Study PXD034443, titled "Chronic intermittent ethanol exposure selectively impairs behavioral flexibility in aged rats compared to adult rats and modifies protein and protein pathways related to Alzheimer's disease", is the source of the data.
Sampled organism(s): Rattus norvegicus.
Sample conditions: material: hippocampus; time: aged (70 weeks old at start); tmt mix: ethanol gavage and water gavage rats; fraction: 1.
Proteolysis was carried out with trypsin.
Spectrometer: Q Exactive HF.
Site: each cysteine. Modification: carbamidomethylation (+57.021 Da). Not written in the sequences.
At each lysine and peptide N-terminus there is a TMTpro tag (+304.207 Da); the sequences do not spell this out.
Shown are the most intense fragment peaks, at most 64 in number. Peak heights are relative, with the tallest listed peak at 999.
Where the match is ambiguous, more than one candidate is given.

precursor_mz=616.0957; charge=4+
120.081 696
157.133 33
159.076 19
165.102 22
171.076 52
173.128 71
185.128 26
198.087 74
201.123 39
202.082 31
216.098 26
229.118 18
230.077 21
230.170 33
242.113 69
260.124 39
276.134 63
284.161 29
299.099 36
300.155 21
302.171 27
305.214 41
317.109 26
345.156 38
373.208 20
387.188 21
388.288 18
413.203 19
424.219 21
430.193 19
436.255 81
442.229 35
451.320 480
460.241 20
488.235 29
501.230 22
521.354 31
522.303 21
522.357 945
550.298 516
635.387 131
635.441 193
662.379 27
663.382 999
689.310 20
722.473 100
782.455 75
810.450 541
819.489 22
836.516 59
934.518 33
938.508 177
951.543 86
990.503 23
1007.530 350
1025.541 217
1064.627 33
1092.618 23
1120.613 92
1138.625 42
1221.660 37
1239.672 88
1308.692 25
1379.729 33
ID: MNLFQSITSALDNSLAK (confidence 0.99)
Modifications: only the fixed ones | Elemental formula: C96[13C]14H183N23[15N]4O33S | Calculated mass: 2460.3543 Da | Matched intensity: 94% | Backbone bonds with an ion: 15 of 16 | Organism: Rattus norvegicus | Measured neutral mass: 2460.354 Da | Order taken from the database: S9-A10
Identified fragments:
120.081 696 imm F
157.133 33 int. AL-CO
159.076 19 int. SA
165.102 22 ?
171.076 52 ?
173.128 71 int. SI-CO
185.128 26 int. AL
198.087 74 int. QS-H2O
201.123 39 int. SI
202.082 31 int. NS
216.098 26 int. QS
229.118 18 int. LD
230.077 21 int. DN
230.170 33 ?
242.113 69 int. TSA-H2O
260.124 39 int. TSA
276.134 63 int. FQ
284.161 29 int. SIT-H2O
299.099 36 int. DNS-H2O
300.155 21 int. ALD
302.171 27 int. SIT
305.214 41 intact tag
317.109 26 int. DNS
345.156 38 ?
373.208 20 int. ITSA
387.188 21 int. SALD
388.288 18 ?
413.203 19 ?
424.219 21 ?
430.193 19 int. LDNS
436.255 81 b1
442.229 35 ?
451.320 480 y1
460.241 20 ?
488.235 29 ?
501.230 22 ?
521.354 31 ?
522.303 21 a2
522.357 945 y2
550.298 516 b2
635.387 131 a3
635.441 193 y3
662.379 27 y10^2+
663.382 999 b3
689.310 20 ?
722.473 100 y4
782.455 75 a4
810.450 541 b4
819.489 22 y5-NH3
836.516 59 y5
934.518 33 y6-NH3
938.508 177 b5
951.543 86 y6
990.503 23 ?
1007.530 350 b6-H2O
1025.541 217 b6
1064.627 33 y7
1092.618 23 ?
1120.613 92 b7-H2O
1138.625 42 b7
1221.660 37 b8-H2O
1239.672 88 b8
1308.692 25 b9-H2O
1379.729 33 b10-H2O